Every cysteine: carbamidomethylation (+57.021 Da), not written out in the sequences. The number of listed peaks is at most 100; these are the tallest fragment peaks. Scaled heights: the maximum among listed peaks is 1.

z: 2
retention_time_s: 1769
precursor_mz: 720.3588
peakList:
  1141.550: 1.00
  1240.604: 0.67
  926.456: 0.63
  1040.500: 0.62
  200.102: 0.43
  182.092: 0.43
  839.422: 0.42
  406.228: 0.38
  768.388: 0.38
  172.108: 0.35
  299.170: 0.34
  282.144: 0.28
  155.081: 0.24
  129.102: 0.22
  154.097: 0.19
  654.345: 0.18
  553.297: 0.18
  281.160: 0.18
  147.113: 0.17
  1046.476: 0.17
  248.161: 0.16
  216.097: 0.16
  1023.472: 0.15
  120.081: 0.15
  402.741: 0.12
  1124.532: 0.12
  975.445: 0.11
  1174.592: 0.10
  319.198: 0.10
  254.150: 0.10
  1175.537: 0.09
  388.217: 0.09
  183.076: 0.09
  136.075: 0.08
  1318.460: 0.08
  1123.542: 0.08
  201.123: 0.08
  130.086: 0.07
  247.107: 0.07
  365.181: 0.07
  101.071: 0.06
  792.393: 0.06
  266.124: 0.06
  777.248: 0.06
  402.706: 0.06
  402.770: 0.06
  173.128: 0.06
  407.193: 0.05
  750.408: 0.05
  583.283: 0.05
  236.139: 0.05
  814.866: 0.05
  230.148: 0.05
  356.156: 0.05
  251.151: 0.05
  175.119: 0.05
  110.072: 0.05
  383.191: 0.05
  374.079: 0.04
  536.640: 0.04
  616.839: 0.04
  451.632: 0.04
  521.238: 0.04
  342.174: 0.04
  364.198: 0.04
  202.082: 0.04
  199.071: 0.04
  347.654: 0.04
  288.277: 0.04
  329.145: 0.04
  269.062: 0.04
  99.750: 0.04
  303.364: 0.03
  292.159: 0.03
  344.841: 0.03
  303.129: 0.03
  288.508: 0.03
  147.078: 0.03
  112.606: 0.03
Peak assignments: y1 at 147.113, y2 at 248.161, y3 at 319.198, y4 at 406.228, y5 at 553.297, y6 at 654.345, y7 at 768.388, y8 at 839.422, y9 at 926.456, y10 at 1040.500, y11 at 1141.550, y12 at 1240.604, b2 at 200.102, b3 at 299.170, y1-H2O at 129.102, y1-NH3 at 130.086, y2-H2O at 230.148, y4-H2O at 388.217, y10-NH3 at 1023.472, y11-H2O at 1123.542, b2-H2O at 182.092, b2-NH3 at 183.076, b3-H2O at 281.160, b3-NH3 at 282.144, b4-NH3 at 383.191, b6-H2O at 583.283, b12-NH3 at 1175.537, a1 at 101.071, a2 at 172.108, internal VT-CO at 173.128, internal VT at 201.123, internal NS at 202.082, internal TN at 216.097, internal TNS at 303.129, internal TFSA at 407.193, immonium F at 120.081
Top candidate: QAVTNSANTFSATK (0.99)
Modifications: none
Intensity explained: 75%
Bonds covered: 12 of 13
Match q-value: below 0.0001
Species: Schistosoma mansoni

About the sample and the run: The sample originates from Schistosoma mansoni. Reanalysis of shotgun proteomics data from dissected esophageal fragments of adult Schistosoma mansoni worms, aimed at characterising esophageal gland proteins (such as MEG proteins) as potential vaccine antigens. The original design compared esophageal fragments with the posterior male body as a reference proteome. Recorded for this sample: material: esophageal fragment of adult worm; time: adult, 45 days after mouse infection. The sample was digested using trypsin. The measurements were made on Q Exactive HF.